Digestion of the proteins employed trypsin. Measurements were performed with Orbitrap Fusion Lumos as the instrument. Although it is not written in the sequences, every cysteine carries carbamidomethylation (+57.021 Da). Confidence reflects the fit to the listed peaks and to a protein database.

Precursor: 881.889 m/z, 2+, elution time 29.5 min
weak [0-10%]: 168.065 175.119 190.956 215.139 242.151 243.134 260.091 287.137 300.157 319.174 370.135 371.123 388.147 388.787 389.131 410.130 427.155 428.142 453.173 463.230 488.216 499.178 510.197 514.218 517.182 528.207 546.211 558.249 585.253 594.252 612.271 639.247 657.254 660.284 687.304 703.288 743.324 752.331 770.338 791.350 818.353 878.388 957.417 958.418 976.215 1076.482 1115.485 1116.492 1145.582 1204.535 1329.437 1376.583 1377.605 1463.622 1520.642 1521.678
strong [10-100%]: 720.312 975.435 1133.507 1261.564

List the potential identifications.
* IEGSN(deam)GAGTPSAPCGSGSR (very high, 99%)

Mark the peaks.
mz,ion
975.435,y10
720.312,y7
1133.507,y12
1261.564,y14
791.350,y8
215.139,a2
1076.482,y11
243.134,b2
958.418,y10-NH3
1204.535,y13
1376.583,y15
1520.642,y17
878.388,y9
703.288,y7-NH3
957.417,y10-H2O
300.157,b3
175.119,y1
463.230,y5
1116.492,y12-NH3
612.271,b7-H2O
770.338,b9-H2O
1115.485,y12-H2O
558.249,y12-H2O++
687.304,b8
389.131,int(EGSN(deam))
1463.622,y16
287.137,int(GAGT)
319.174,y3
488.216,y10++

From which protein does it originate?
SRC kinase signaling inhibitor 1 isoform X1 (SRCIN1, A0A6J2AVZ4), residues 689 to 707.

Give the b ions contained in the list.
b2, b3 and b8.